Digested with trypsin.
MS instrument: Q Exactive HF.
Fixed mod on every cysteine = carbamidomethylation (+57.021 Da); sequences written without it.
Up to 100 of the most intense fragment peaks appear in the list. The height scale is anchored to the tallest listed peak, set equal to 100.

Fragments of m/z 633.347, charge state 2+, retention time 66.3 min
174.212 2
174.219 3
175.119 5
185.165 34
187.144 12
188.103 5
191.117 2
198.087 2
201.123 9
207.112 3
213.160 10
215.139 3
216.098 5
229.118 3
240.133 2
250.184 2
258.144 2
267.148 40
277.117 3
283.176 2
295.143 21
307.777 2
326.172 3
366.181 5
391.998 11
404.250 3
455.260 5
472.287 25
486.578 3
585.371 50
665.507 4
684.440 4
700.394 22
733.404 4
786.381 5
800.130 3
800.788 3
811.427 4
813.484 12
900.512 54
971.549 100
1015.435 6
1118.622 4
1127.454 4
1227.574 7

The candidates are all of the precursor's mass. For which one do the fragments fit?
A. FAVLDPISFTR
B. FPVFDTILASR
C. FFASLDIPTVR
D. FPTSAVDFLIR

FFASLDIPTVR, labeled C. b and y ions that find a matching peak: 2 for A, 2 for B, 10 for C and 2 for D.

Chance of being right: 99%
Peak labels: 175.119 (y_1), 201.123 (int. SL), 229.118 (int. LD), 267.148 (a_2), 295.143 (b_2), 326.172 (int. DIP), 366.181 (b_3), 455.260 (y_4-NH3), 472.287 (y_4), 585.371 (y_5), 700.394 (y_6), 813.484 (y_7), 900.512 (y_8), 971.549 (y_9), 1118.622 (y_10)